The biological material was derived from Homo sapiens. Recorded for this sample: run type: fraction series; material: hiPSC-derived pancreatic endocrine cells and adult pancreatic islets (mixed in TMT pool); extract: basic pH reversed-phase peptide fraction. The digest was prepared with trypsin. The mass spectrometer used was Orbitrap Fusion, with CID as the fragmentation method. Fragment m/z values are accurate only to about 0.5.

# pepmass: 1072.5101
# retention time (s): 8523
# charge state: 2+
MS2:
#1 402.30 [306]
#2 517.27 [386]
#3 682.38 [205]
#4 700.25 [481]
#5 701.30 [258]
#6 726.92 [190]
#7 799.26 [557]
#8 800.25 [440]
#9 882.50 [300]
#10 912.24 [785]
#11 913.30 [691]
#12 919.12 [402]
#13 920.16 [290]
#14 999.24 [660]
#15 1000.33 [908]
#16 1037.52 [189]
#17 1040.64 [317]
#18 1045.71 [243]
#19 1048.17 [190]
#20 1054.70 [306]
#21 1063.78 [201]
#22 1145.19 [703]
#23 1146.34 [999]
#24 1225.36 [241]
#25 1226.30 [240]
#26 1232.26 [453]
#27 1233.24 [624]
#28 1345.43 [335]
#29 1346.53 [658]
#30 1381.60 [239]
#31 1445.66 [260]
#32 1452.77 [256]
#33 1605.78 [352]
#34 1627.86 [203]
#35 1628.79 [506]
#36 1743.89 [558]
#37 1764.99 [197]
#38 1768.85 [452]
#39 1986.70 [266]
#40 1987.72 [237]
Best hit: (+229.16)-FYC(+57.02)VLSPEASEDDLNR - 99%
Theoretical neutral mass: 2143.0095 Da
Intensity explained: 38%
Backbone bonds with an ion: 8 of 15
Source protein: E3 ubiquitin-protein ligase UBR4 (UBR4, Q5T4S7)
Taxon: Homo sapiens
Neutral mass: 2143.006 Da
Ions assigned:
mz,ion
402.30,y3+
517.27,y4+
919.12,y8+
1048.17,y9+
1145.19,y10+
1232.26,y11+
1345.43,y12+
700.25,b3+
799.26,b4+
912.24,b5+
999.24,b6+
1225.36,b8+
701.30,b3+ isotope
920.16,y8+ isotope